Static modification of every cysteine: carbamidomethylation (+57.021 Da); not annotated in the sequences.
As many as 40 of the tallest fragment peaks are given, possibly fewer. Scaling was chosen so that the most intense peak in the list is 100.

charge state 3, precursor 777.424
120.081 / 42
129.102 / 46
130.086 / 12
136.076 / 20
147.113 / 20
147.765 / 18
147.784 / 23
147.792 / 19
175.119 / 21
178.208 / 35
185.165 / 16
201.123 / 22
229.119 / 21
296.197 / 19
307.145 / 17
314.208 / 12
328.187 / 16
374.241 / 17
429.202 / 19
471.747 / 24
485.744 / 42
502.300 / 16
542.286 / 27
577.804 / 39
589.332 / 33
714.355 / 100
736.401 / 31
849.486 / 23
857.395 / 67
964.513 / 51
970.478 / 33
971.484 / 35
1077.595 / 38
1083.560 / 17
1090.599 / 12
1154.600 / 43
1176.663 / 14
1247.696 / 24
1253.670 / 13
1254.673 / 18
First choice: RPLNDM[Oxidation]NLLAVIDLFSQNLK, 99%
Mods: oxidation on M6
Molecular formula: C103H172N28O31S
Theoretical neutral mass: 2329.2464 Da
Neutral mass: 2329.250 Da
Order not shown by the fragments: R1-N7, N18-L19
Fragment ions: 147.11 (y1), 374.24 (y3), 502.30 (y4), 589.33 (y5), 736.40 (y6), 849.49 (y7), 964.51 (y8), 1077.60 (y9), 1176.66 (y10), 1247.70 (y11), 857.40 (b7), 429.20 (b7++), 970.48 (b8), 485.74 (b8++), 1083.56 (b9), 542.29 (b9++), 1154.60 (b10), 577.80 (b10++), 1253.67 (b11), 129.10 (y1-H2O), 130.09 (y1-NH3), 175.12 (b3-H2O++), 1090.60 (b10-CH4SO), 201.12 (int. ID-CO), 229.12 (int. ID), 328.19 (int. VID), 120.08 (imm. F), 971.48 (b8 isotope), 1254.67 (b11 isotope)

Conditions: The material is from Borreliella burgdorferi. Experimental condition: run type: fraction series; strain: B31-5A4; extract: total proteome, high pH reversed-phase fractionation; fraction: fraction 7.